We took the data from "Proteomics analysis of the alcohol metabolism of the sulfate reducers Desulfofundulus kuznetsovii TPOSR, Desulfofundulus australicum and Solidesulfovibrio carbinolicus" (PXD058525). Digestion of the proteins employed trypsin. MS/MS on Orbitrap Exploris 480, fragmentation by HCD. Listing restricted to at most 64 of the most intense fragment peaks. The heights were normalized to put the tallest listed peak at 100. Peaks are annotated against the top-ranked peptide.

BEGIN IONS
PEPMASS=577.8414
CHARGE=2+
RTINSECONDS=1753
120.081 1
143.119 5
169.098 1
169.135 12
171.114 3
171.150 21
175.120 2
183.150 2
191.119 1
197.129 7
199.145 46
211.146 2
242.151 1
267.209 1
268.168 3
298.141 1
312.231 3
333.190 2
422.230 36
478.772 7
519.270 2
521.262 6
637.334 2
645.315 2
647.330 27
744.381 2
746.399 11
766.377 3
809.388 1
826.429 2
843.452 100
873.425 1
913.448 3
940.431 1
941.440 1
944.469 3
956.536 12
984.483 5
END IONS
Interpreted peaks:
169.14: int(PV-28)
171.15: a2
175.12: y1
183.15: int(IP-28)
197.13: int(PV)
199.15: b2
211.15: int(IP)
268.17: int(PVA)
312.23: b3
333.19: y3
422.23: y8^2
478.77: y9^2
519.27: y4
647.33: y6
746.40: y7
826.43: y8-17
843.45: y8
956.54: y9
Suggested sequence: VVIPVAGWGTR, probability 0.99
Modifications: none
Calculated mass: 1153.6608 Da
Precursor error: +6.5 ppm
Cleavages seen: 7 of 10
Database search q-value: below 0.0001
Source protein: UTP--glucose-1-phosphate uridylyltransferase (galU, A0A4P6HL27)
Residues the ladder does not order: A6-G7, G9-T10
Another precursor seems to contribute: AVAFEEFVSR, 2+, precursor 577.80. Ions: b2 171.11, b3 242.15, y5 637.33, y6 766.38, y7 913.45, y8 984.48